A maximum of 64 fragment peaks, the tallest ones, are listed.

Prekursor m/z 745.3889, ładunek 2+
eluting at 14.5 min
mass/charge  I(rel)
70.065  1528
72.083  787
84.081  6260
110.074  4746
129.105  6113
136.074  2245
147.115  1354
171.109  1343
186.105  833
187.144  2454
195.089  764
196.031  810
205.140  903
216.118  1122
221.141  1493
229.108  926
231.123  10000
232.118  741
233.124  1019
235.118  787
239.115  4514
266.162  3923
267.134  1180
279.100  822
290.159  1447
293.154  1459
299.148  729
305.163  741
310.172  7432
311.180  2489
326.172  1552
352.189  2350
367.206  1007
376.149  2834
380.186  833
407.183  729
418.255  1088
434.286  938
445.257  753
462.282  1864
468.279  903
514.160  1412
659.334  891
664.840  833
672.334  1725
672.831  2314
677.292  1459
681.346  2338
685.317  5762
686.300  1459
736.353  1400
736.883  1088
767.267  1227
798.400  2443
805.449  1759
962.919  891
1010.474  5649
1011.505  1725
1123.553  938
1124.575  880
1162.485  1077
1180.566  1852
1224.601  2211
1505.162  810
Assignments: y2 at 310.17; immonium K-NH3 at 84.08; y5 at 685.32; y8 at 1010.47; immonium H at 110.07; int. HT at 239.12; b2 at 266.16; int. PYD at 376.15; y2 isotope at 311.18; y6 at 798.40; y11 2+ at 681.35; y11-NH3 2+ at 672.83; immonium Y at 136.07; y10 at 1224.60; b4-H2O at 462.28; b10 at 1180.57; b7 at 805.45; b11 2+ at 672.33; int. LPD at 326.17; immonium P at 70.07; y2-NH3 at 293.15; y1 at 147.12; p-NH3 2+ at 736.88; b3 at 367.21; y9 at 1123.55; y9 isotope at 1124.58; int. YD at 279.10; y3-H2O at 407.18
Putative IDs:
- KHTLPDLPYDYK (99%)
Modified residues: none
Molecular formula: C70H104N16O20
Monoisotopic mass: 1488.7613 Da
Intensity explained: 58%
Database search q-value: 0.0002
Observed mass: 1488.763 Da
Specificity: one end was not made by the enzyme
Order not shown by the fragments: P5-D6, P8-D10

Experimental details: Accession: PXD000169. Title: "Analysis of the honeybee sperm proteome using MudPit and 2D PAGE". Sample source (organism): Apis mellifera. The sample: material: sperm; time: adult male, 2-3 weeks after emergence; method: MudPIT, strong cation exchange then C18, Agilent QTOF. The protein sample was treated with trypsin for digestion.